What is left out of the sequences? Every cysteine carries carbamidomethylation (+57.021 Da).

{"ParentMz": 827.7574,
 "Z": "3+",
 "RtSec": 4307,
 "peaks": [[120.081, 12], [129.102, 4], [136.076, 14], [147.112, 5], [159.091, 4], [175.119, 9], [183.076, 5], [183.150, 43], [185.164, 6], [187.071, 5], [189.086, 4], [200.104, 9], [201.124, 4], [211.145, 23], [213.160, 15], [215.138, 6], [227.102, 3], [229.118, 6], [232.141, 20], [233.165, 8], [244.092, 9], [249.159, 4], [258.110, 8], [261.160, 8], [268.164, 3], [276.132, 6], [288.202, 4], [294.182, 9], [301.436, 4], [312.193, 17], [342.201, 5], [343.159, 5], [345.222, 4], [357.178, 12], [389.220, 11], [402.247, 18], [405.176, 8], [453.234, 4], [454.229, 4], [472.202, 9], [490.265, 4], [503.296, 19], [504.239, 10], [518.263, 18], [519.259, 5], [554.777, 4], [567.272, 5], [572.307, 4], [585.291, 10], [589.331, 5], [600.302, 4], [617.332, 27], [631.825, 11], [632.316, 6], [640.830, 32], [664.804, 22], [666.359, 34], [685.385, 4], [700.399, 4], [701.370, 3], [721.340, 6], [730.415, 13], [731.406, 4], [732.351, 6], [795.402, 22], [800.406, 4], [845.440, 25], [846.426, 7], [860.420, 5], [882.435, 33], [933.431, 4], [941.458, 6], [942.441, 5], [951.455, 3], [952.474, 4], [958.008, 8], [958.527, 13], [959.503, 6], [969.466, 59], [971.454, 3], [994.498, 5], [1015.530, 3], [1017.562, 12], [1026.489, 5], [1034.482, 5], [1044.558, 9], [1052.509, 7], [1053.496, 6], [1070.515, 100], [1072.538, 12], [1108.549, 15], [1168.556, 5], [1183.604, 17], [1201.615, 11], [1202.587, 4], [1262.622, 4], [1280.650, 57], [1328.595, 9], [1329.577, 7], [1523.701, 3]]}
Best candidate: IFQEVIDLGGEPITSSEYTGIGR
Confidence in the match: very strong
PTMs: none | Molecular formula: C110H173N27O38 | Cleavages seen: 19 of 22 | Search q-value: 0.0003 | Protein match: Alpha-amylase (amy2a, Q6P5J0) | Species: Danio rerio | Neutral mass: 2480.250 Da
What each peak is:
- immonium F, 120.081
- immonium Y, 136.076
- y1, 175.119
- PI-CO internal, 183.150
- VI-CO internal, 185.164
- GE internal, 187.071
- TS internal, 189.086
- EV-CO internal, 201.124
- PI internal, 211.145
- VI internal, 213.160
- IT internal, 215.138
- EP internal, 227.102
- EV internal, 229.118
- y2, 232.141
- a2, 233.165
- GGE internal, 244.092
- QE internal, 258.110
- b2, 261.160
- FQ internal, 276.132
- PIT-H2O internal, 294.182
- PIT internal, 312.193
- EVI internal, 342.201
- y3, 345.222
- QEV internal, 357.178
- b3, 389.220
- y4, 402.247
- FQE internal, 405.176
- a4, 490.265
- y5, 503.296
- b4, 518.263
- b5-NH3, 600.302
- b5, 617.332
- y12-H2O 2+, 631.825
- y12-NH3 2+, 632.316
- y12 2+, 640.830
- y6, 666.359
- b6, 730.415
- y7, 795.402
- b7, 845.440
- y8, 882.435
- y9-H2O, 951.455
- b8, 958.527
- y9, 969.466
- y10-H2O, 1052.509
- y10-NH3, 1053.496
- y10, 1070.515
- y11, 1183.604
- b11, 1201.615
- y12, 1280.650

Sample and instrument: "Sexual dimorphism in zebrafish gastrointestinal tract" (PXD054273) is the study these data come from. In terms of species, the sample is from Danio rerio. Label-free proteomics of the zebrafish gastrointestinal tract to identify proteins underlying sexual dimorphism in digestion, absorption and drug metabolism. Sample conditions: material: gastrointestinal tract. Digested with trypsin. Acquisition: HCD on Q Exactive HF.